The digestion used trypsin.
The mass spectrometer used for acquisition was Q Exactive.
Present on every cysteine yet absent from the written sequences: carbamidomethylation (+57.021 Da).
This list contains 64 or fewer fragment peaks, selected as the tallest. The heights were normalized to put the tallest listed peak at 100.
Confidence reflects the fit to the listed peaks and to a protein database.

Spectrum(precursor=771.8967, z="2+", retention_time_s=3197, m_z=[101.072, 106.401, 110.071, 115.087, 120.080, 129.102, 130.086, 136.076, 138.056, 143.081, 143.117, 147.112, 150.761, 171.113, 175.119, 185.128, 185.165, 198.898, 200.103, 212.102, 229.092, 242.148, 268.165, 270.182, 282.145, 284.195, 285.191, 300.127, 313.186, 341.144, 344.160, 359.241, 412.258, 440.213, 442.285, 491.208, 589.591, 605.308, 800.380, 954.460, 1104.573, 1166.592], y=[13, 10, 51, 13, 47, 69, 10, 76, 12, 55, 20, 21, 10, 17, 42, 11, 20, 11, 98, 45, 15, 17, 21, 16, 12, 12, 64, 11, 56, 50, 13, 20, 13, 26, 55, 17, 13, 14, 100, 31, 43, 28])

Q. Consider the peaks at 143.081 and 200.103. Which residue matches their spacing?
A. The match is glycine (G): gap 57.022, residue mass 57.021.

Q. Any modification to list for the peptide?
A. Yes, the peptide is modified: oxidation on M8.

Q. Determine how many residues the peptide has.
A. The peptide is 14 residues long.

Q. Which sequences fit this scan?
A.
1. AAGLVLAM(ox)PTYEYK: firm, 99%

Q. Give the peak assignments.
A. 147.112: y1 +K, 800.380: y6, 143.081: b2 +AA, 200.103: b3 +G, 313.186: b4 +L, 412.258: b5 +V, 1104.573: b11, 129.102: y1-H2O, 130.086: y1-NH3, 954.460: y8-CH4SO, 115.087: a2, 285.191: a4, 242.148: internal-AGL, 270.182: internal-GLV, 284.195: internal-VLA, 136.076: imm. Y

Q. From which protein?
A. Flavodoxin-like domain-containing protein (HMPREF9195_01454, A0AA87NLP7, Treponema medium), residues 312 to 325.

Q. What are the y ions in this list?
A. y1 and y6.